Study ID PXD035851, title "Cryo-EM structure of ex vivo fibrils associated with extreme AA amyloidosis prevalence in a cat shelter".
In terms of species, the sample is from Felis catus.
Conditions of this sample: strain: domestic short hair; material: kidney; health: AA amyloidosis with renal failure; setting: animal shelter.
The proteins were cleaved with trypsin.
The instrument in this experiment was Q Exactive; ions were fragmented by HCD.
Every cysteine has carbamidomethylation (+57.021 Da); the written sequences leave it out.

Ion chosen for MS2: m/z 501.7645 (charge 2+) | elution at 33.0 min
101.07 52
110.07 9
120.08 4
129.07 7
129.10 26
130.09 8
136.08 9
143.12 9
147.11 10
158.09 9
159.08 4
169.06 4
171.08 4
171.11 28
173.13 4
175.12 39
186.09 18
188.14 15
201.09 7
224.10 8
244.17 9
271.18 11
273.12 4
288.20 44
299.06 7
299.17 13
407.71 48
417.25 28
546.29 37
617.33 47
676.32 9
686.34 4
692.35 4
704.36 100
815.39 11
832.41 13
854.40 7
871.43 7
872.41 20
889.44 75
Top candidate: LGQSAEELR
Conf.: 99%
Molecular formula: C41H71N13O16
Bonds covered: 8 of 8
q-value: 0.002
Organism: Felis catus
Measured neutral mass: 1001.514 Da
Specificity: one end was not made by the enzyme
Annotation:
- 175.12: y1
- 288.20: y2
- 417.25: y3
- 546.29: y4
- 617.33: y5
- 704.36: y6
- 832.41: y7
- 889.44: y8
- 171.11: b2
- 299.17: b3
- 158.09: y1-17
- 815.39: y7-17
- 407.71: y7-18(2+)
- 871.43: y8-18
- 872.41: y8-17
- 143.12: a2
- 271.18: a3
- 159.08: internal SA
- 186.09: internal GQ
- 201.09: internal AE
- 273.12: internal GQS
- 101.07: imm Q